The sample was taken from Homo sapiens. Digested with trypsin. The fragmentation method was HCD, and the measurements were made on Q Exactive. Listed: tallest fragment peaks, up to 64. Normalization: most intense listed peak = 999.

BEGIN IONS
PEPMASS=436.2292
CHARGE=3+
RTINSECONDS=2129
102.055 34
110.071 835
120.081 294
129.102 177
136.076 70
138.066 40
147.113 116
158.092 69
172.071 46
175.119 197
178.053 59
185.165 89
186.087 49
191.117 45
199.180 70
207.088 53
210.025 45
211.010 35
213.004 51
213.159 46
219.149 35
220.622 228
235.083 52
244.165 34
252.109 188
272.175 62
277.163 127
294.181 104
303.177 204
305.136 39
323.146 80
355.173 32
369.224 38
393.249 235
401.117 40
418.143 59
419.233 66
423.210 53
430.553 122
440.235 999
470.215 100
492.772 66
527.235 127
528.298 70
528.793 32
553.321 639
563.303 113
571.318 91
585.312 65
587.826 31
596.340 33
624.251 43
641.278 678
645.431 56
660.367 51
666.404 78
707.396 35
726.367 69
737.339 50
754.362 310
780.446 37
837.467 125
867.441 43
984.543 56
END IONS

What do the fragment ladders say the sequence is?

A precursor at m/z 436.2292 with charge 3+ means a neutral mass of 1305.666 Da.

y ions read from the C-terminal end; the starting point is water plus a proton (19.018):
y1 175.119: +156.101 = R
y2 303.177: +128.058 = Q
y3 440.235: +137.058 = H
y4 553.321: +113.086 = L/I
y5 666.404: +113.083 = L/I
y6 780.446: +114.042 = N
y7 837.467: +57.021 = G
y8 984.543: +147.076 = F
MH+ minus the last y ion: 322.13 = an unresolved gap

b-ion series, N-terminus onward, starting at 1.007 (a proton):
b2 252.109: +251.102 = tentatively H + N, order unknown
b3 323.146: +71.037 = A
b4 470.215: +147.069 = F
b5 527.235: +57.020 = G
b6 641.278: +114.043 = N
b7 754.362: +113.084 = L/I
b8 867.441: +113.079 = L/I
MH+ - H2O - last b ion: 421.22 = an unresolved gap

So far the sequence reads <251.102>AFGNLLHQR, with masses in place of the unread parts. L = Leu or Ile.

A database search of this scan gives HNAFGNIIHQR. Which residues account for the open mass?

251.102 = HN (calculated 251.102)
Total: 1305.669 Da calculated, 1305.666 Da from the precursor.

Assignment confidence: 99%
What each peak is: 110.071 imm. H; 120.081 imm. F; 158.092 y1-NH3; 172.071 int GN; 175.119 y1; 186.087 int NA; 220.622 y3++; 235.083 b2-NH3; 252.109 b2; 277.163 y4++; 303.177 y2; 305.136 b3-H2O; 323.146 b3; 419.233 y7++; 423.210 y3-NH3; 430.553 parent-NH3+++; 440.235 y3; 470.215 b4; 492.772 y8++; 527.235 b5; 553.321 y4; 585.312 y10++; 624.251 b6-NH3; 641.278 b6; 666.404 y5; 726.367 a7; 737.339 b7-NH3; 754.362 b7; 780.446 y6; 837.467 y7; 867.441 b8; 984.543 y8